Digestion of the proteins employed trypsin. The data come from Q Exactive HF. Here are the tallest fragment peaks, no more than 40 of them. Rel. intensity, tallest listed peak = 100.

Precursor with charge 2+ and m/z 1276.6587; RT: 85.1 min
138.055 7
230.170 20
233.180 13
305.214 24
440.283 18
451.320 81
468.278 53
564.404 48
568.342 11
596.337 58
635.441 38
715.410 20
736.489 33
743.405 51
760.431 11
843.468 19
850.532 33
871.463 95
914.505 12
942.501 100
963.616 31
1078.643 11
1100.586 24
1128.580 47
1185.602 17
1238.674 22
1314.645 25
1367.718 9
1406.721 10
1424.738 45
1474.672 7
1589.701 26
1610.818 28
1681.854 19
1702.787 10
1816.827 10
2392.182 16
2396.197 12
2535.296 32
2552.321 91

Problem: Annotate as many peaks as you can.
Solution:
b5: 942.501
b4: 871.463
p: 2552.321
y1: 451.320
b2: 596.337
b1: 468.278
b3: 743.405
y2: 564.404
b6: 1128.580
y10: 1424.738
y3: 635.441
y4: 736.489
y5: 850.532
y6: 963.616
y11: 1610.818
b10: 1589.701
b8: 1314.645
whole tag: 305.214
a6: 1100.586
y8: 1238.674
a3: 715.410
a4: 843.468
y12: 1681.854
a1: 440.283
b7: 1185.602
a5: 914.505
y7: 1078.643
a2: 568.342
b12: 1816.827
b11: 1702.787
y10-H2O: 1406.721
y9: 1367.718
b9: 1474.672

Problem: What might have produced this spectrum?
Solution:
#1 [TMTpro]-YQFQAWGEC[Carbamidomethyl]DLNTALK[TMTpro]: 0.99

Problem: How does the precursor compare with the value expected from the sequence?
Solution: The error is +0.1 ppm, given a calculated m/z of 1276.6586.